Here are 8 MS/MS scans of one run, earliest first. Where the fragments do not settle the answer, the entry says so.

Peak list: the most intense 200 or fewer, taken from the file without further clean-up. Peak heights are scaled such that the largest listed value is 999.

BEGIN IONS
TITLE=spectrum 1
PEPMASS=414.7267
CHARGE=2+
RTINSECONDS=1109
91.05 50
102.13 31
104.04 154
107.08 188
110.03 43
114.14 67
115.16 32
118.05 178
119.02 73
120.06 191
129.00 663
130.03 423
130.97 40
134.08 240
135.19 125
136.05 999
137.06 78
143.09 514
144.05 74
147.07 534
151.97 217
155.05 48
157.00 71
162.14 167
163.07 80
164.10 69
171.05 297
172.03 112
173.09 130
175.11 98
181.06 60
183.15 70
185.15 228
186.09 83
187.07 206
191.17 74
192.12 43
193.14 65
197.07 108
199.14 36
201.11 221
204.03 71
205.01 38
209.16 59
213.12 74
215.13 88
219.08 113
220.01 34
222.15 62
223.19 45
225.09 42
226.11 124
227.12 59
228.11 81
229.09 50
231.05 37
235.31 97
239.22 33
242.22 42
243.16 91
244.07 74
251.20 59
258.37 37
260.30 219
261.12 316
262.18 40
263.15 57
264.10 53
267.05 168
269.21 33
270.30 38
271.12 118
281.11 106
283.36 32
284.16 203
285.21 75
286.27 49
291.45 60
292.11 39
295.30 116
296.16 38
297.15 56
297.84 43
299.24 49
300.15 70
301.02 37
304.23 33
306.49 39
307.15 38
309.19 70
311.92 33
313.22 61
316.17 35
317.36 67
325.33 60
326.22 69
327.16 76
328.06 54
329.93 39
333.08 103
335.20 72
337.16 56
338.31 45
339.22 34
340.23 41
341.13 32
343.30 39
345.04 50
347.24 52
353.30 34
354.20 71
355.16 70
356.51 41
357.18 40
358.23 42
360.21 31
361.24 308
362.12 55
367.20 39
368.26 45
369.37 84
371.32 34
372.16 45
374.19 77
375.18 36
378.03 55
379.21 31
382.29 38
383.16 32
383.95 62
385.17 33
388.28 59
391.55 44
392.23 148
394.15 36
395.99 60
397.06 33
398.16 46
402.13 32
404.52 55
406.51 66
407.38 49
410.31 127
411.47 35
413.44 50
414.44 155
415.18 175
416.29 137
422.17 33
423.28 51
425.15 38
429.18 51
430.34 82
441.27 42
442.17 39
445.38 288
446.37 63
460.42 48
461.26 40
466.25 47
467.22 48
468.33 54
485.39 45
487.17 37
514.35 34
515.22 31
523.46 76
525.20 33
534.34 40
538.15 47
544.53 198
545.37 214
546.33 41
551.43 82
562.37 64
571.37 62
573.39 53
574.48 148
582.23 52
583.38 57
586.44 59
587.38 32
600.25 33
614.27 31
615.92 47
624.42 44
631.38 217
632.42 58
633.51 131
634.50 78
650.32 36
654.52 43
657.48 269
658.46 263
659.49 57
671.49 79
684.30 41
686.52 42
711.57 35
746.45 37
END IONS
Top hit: no confident match
Observed mass: 827.439 Da

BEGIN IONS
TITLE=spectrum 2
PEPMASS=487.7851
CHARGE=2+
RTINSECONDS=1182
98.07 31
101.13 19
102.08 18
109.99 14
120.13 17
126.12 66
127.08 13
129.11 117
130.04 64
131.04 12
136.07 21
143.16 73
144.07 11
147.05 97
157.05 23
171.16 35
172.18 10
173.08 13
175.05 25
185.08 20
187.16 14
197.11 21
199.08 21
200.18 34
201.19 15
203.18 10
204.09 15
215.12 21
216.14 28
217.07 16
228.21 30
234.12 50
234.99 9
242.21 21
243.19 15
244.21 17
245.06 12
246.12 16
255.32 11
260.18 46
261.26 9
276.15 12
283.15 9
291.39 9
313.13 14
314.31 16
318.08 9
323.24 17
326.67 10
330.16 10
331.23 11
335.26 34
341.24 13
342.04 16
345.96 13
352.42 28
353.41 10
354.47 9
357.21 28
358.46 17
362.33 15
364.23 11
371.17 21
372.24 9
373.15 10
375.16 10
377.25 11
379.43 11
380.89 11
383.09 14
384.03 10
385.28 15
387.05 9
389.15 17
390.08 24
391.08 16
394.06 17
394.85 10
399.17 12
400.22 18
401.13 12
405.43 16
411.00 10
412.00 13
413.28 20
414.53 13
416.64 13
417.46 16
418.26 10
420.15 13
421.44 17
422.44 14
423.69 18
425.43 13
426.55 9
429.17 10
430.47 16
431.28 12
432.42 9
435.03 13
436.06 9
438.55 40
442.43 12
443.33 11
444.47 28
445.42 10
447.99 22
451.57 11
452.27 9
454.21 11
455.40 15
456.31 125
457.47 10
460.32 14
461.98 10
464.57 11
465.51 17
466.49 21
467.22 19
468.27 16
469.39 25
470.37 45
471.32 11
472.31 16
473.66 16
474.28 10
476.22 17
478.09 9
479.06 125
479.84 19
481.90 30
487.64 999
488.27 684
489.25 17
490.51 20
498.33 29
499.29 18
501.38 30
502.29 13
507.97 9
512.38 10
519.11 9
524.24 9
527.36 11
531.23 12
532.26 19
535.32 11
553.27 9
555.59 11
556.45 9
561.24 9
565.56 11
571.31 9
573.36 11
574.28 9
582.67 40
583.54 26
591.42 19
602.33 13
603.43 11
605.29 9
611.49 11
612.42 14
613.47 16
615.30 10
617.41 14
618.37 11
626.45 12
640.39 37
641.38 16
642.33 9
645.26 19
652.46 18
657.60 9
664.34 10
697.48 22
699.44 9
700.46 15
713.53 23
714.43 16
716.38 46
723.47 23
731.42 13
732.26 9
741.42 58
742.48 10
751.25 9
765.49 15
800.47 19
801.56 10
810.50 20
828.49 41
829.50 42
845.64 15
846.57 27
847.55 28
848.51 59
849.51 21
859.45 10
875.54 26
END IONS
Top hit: VGDRVLTSK (prob. 0.90)
Bond coverage: 6 of 8
Observed mass: 973.556 Da
Order not shown by the fragments: D3-V5
Annotation:
147.05 y1
234.12 y2
335.26 y3
875.54 y8
438.55 y8^2
157.05 b2
527.36 b5
640.39 b6
741.42 b7
828.49 b8
318.08 y3-17
129.11 a2
479.06 p-18^2
641.38 b6+i
742.48 b7+i

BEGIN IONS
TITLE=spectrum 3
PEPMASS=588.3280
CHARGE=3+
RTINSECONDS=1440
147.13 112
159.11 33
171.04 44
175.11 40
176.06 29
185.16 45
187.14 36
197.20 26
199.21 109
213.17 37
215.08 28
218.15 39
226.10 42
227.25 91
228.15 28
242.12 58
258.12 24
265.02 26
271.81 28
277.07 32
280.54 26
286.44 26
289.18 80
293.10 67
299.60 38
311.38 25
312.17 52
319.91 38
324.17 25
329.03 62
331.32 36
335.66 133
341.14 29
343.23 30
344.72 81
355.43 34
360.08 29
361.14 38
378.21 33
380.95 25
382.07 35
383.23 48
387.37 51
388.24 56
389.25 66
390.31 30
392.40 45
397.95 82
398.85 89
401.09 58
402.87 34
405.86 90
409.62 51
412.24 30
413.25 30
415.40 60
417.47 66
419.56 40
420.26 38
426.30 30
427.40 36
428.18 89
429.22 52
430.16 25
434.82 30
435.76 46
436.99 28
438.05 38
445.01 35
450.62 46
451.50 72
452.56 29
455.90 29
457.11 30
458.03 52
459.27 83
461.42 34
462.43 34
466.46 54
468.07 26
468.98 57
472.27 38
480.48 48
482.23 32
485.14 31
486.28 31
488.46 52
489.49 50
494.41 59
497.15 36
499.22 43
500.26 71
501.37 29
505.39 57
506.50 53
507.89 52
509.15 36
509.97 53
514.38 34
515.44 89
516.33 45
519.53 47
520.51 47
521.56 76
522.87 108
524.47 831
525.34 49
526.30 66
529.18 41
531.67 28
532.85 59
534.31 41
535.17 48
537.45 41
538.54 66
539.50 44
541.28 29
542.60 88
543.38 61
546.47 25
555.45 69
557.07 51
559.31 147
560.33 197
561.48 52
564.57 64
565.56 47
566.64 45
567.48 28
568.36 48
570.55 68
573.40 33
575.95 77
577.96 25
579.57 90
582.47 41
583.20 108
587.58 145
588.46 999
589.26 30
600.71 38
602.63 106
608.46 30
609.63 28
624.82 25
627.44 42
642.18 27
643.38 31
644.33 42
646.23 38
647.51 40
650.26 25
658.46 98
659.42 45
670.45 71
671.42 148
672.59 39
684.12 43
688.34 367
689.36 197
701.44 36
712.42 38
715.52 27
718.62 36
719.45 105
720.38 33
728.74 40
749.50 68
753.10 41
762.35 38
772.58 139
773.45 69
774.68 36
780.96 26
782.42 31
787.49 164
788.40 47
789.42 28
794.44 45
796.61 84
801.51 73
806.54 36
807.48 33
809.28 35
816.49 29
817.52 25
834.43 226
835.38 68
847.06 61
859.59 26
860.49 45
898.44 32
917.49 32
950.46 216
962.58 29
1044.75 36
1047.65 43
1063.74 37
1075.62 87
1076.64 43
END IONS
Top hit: not identified
Observed mass: 1761.962 Da

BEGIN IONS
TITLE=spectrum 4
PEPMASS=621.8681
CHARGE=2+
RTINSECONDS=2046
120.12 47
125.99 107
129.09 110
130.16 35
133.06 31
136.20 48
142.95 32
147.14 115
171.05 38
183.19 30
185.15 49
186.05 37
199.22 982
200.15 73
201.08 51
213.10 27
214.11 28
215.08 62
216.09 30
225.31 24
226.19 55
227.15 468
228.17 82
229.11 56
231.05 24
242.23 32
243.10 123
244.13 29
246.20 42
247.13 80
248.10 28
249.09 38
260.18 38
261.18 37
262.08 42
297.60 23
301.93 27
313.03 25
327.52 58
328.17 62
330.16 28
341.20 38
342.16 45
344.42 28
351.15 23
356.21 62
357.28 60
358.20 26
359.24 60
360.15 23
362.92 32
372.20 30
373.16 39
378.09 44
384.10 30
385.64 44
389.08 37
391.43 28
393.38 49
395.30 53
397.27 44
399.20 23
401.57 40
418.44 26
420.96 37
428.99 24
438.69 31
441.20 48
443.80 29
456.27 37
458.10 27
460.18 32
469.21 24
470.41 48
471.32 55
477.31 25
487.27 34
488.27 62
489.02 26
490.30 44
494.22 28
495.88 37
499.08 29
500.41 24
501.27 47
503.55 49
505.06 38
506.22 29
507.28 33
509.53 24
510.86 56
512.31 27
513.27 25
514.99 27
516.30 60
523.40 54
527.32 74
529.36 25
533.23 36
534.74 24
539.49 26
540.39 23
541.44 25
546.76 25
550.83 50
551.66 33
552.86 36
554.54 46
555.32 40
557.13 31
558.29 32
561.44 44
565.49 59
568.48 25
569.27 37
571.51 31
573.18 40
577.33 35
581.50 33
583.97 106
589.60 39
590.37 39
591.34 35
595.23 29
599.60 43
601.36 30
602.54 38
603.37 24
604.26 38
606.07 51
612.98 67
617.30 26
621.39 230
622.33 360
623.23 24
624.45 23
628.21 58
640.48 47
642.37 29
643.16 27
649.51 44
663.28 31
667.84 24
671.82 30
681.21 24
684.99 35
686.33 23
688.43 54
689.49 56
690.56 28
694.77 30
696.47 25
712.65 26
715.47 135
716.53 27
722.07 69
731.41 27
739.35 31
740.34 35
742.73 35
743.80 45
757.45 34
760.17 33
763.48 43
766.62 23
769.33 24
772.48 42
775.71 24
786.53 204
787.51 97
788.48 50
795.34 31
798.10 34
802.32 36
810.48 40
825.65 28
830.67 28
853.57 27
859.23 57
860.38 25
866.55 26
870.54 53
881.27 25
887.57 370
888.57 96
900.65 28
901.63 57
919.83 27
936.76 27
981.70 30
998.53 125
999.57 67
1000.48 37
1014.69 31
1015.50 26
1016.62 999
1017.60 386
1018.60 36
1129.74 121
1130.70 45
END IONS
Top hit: ILDVIVSDLQK (prob. 0.90); alternatively IIETANLEVIK (prob. 0.05)
The evidence is split between these peptides.
Bond coverage: 4 of 10
Observed mass: 1241.722 Da
Order not shown by the fragments: D3-V6, S7-Q10
Annotation (best match):
147.14 y1
590.37 y5
1016.62 y9
1129.74 y10
227.15 b2
129.09 y1-18
998.53 y9-18
199.22 a2
1017.60 y9+i
1130.70 y10+i

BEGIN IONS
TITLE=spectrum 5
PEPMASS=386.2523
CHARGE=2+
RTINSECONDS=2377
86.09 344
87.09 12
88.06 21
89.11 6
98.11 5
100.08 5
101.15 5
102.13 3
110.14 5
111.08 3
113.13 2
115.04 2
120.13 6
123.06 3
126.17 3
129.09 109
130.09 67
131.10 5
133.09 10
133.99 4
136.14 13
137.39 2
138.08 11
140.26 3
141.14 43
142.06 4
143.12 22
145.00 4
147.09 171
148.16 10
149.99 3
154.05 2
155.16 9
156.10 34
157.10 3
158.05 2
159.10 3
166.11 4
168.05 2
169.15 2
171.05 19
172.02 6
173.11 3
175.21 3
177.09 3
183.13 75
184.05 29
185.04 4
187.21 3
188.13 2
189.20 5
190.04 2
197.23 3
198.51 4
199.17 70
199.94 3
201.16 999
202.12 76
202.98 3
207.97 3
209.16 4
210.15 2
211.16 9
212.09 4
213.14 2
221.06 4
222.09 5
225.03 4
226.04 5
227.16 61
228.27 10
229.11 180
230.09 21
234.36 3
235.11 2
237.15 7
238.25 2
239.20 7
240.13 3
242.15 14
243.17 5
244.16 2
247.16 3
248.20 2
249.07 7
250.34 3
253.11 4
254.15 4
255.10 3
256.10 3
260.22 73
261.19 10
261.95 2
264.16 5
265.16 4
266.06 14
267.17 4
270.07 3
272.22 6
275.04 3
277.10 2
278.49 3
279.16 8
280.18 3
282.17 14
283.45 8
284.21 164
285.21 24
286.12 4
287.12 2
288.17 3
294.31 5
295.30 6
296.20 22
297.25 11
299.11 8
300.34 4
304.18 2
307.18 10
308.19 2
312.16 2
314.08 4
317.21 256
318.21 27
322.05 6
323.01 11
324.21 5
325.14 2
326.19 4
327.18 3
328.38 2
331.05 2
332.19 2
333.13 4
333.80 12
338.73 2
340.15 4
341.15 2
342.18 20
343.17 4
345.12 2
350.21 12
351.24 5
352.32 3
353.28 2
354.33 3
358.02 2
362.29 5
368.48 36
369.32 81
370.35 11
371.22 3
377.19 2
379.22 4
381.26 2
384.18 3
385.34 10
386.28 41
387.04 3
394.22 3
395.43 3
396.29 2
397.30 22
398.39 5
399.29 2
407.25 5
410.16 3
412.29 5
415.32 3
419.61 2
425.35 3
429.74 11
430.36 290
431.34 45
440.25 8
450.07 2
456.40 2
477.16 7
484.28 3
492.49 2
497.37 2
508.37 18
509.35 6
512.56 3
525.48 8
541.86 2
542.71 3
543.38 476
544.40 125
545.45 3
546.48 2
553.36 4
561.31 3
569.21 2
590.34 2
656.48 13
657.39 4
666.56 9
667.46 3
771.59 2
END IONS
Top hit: DLLLGLK (prob. 0.85)
Bond coverage: 5 of 6
Observed mass: 770.490 Da
Order not shown by the fragments: D1-L2
Annotation:
147.09 y1
260.22 y2
317.21 y3
430.36 y4
543.38 y5
229.11 b2
342.18 b3
129.09 y1-18
88.06 a1
201.16 a2
86.09 immonium L/I
431.34 y4+i
544.40 y5+i

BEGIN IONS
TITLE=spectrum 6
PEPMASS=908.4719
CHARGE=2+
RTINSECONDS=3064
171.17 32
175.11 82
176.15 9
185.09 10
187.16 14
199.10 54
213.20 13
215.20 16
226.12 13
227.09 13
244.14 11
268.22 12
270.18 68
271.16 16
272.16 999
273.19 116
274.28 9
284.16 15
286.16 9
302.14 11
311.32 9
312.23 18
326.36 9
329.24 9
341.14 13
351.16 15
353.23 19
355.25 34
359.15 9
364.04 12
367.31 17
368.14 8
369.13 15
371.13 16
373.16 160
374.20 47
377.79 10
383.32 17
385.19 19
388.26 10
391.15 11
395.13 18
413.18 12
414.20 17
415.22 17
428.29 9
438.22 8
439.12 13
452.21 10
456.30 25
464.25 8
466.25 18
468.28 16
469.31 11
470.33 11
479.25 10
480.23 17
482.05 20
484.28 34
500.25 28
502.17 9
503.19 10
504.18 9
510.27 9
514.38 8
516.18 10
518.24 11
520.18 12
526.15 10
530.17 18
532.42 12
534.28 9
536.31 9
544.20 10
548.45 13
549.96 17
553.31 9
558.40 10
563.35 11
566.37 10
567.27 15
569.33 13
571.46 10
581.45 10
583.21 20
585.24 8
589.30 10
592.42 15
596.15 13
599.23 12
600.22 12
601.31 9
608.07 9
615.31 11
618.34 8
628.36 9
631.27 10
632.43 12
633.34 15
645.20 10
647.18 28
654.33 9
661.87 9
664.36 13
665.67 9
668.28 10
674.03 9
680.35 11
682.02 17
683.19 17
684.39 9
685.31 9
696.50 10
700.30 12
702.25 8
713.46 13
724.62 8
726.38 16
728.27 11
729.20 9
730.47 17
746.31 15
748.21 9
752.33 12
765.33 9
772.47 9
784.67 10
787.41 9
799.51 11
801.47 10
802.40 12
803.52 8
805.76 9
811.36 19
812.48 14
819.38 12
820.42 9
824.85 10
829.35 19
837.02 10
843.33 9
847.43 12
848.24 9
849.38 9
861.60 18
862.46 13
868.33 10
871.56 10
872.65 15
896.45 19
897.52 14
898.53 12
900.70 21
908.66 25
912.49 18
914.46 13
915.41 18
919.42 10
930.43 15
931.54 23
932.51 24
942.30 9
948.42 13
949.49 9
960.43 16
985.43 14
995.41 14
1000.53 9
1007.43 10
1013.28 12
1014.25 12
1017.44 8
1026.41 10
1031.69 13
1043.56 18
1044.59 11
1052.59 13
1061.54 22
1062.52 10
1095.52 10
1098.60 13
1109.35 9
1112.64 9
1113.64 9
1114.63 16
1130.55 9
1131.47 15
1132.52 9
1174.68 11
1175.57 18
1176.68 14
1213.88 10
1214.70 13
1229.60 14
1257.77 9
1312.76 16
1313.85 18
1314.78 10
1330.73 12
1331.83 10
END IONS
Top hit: none found
Observed mass: 1814.929 Da

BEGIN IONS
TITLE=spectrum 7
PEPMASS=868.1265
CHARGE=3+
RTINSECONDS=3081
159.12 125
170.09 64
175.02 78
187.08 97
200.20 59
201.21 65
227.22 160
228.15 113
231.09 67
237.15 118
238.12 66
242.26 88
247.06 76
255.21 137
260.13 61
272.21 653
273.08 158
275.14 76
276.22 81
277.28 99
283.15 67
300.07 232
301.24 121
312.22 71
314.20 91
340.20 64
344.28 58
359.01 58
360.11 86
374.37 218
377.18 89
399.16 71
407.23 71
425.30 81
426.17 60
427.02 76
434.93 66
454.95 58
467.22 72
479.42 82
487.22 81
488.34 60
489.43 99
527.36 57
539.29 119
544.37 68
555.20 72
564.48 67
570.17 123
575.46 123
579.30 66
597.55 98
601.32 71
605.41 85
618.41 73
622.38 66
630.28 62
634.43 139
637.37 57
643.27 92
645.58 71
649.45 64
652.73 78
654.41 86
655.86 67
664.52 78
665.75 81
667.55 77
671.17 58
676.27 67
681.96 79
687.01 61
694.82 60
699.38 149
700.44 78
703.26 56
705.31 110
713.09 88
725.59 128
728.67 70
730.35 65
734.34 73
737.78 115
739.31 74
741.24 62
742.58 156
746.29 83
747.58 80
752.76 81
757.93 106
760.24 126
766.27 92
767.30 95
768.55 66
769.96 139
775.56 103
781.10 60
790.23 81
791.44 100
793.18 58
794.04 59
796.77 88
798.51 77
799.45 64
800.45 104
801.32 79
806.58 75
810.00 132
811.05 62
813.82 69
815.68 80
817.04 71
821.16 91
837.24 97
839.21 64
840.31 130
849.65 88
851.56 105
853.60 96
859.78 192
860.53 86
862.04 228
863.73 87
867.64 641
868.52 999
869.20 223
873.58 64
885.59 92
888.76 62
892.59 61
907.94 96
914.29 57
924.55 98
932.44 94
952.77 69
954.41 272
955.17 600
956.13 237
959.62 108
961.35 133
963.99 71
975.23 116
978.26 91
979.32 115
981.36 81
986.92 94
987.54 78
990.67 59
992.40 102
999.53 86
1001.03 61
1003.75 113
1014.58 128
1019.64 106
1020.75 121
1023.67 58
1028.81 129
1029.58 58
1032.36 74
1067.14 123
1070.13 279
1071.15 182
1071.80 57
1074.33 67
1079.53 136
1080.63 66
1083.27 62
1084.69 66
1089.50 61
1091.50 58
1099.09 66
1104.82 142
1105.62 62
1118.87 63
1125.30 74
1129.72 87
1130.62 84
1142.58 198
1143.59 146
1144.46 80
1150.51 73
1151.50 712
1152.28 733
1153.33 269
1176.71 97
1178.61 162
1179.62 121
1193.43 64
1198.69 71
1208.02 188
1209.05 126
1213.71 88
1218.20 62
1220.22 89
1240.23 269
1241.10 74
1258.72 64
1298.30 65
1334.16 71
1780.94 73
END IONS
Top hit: no reliable match
Observed mass: 2601.358 Da

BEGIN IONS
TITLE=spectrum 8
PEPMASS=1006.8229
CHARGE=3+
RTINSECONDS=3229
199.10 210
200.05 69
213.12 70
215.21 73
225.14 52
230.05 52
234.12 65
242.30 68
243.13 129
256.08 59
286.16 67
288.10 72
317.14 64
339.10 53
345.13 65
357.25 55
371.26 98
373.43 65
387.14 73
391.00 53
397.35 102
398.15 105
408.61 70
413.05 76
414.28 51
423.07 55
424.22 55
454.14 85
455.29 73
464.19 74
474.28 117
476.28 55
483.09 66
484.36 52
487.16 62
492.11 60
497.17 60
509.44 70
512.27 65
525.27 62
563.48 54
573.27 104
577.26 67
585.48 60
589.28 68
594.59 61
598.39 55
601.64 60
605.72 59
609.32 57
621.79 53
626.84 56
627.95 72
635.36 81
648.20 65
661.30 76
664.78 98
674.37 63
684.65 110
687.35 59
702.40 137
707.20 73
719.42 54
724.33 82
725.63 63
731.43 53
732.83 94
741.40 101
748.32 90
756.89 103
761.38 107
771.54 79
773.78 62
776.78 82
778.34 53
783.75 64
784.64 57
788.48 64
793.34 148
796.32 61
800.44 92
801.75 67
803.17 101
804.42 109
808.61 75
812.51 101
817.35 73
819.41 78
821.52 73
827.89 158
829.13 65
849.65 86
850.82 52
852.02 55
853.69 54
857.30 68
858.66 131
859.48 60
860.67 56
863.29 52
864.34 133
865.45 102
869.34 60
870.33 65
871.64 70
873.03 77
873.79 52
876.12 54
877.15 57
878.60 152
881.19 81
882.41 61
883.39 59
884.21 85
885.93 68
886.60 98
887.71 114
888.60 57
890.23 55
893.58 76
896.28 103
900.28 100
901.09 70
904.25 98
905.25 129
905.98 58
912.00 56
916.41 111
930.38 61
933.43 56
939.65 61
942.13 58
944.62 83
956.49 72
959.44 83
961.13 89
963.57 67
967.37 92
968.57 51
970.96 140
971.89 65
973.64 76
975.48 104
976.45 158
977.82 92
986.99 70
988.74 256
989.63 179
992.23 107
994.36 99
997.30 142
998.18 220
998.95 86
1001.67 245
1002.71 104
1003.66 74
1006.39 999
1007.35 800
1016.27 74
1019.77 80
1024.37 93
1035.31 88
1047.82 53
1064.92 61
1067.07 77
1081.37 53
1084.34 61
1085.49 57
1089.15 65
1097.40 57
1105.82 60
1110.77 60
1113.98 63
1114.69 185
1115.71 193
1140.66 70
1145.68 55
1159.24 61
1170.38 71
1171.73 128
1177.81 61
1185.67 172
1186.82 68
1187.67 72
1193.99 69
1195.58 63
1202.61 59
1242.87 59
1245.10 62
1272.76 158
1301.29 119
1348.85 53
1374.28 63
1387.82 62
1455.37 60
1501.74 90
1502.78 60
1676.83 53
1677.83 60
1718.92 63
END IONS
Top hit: unidentified
Observed mass: 3017.447 Da

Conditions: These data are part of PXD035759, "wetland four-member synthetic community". The digesting enzyme was trypsin. Instrument used: LTQ Orbitrap Elite. Fragmentation used: HCD. The fragment scans are low resolution (about ±0.5 m/z).